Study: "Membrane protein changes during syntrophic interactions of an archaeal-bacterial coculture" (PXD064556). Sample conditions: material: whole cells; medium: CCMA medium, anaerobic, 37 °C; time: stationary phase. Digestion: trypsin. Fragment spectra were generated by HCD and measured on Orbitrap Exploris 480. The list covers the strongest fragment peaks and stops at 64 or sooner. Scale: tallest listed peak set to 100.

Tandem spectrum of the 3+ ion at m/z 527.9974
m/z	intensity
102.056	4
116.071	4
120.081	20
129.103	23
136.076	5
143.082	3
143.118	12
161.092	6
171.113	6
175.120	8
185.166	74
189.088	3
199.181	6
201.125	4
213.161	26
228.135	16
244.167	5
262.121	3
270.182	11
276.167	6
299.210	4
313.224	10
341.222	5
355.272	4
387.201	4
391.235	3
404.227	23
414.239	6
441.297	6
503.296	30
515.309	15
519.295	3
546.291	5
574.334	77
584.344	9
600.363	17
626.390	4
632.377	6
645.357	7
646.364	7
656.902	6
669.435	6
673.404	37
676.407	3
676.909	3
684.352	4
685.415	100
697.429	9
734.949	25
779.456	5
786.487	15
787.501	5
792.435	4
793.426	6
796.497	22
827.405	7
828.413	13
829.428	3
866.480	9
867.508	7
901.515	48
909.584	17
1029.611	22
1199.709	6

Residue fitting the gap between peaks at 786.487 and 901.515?
The residue matching the gap of 115.028 is aspartate (D), residue mass 115.027.

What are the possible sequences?
LVGIGLKDIVAVQTR, near certain

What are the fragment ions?
685.415: y13++
574.334: y5
185.166: a2
901.515: y8
673.404: y6
503.296: y4
213.161: b2
734.949: y14++
404.227: y3
1029.611: y9
796.497: b8
600.363: y11++
909.584: b9
228.135: int(VQ)
786.487: y7
515.309: y9++
143.118: int(GI-CO)
270.182: b3
175.120: y1
171.113: int(GI)
276.167: y2
414.239: int(GLKD)
656.902: y12++
1199.709: y11
341.222: int(GIGL)
387.201: y3-NH3
299.210: int(GLK)
676.909: y13-H2O++ iso1
676.407: y13-H2O++

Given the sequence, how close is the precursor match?
Calculated m/z 527.9944 implies an error of +5.7 ppm.